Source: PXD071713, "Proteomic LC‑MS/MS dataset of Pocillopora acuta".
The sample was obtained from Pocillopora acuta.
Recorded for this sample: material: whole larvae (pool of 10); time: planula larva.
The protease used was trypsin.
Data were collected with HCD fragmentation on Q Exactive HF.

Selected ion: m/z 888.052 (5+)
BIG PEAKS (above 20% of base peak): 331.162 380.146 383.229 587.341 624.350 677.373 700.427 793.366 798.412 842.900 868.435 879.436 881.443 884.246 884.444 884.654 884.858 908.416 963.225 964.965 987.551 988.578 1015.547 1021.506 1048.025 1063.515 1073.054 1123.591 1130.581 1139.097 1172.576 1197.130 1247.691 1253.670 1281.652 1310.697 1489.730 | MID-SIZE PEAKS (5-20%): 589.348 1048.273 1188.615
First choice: VFDEKNGDRPESPNVMIIFTDGGTHKSSKPYSTVLPTLEK via the M+2 peak - 90%
PTMs: none
Molecular formula: C196H309N51O64S
Monoisotopic mass: 4433.2213 Da
Matched intensity: 54%
Backbone bonds with an ion: 11 of 39
Protein: VWFA domain-containing protein (PMEA_00009234, A0AAU9WQ06)
Residues: 117-156
Order taken from the database: V1-N14, G22-K29, P30-V34, P36-K40
Peak identities:
587.341 y5
624.350 y11^2
677.373 y19^3
700.427 y6
793.366 b14^2
798.412 y22^3
842.900 b15^2
884.246 precursor-17^5
884.444 precursor-17^5 iso1
908.416 b16^2
964.965 b17^2
1015.547 y19^2
1021.506 b18^2
1073.054 y20^2
1123.591 y21^2
1188.615 y22-17^2
1197.130 y22^2
1247.691 y11
1253.670 y23^2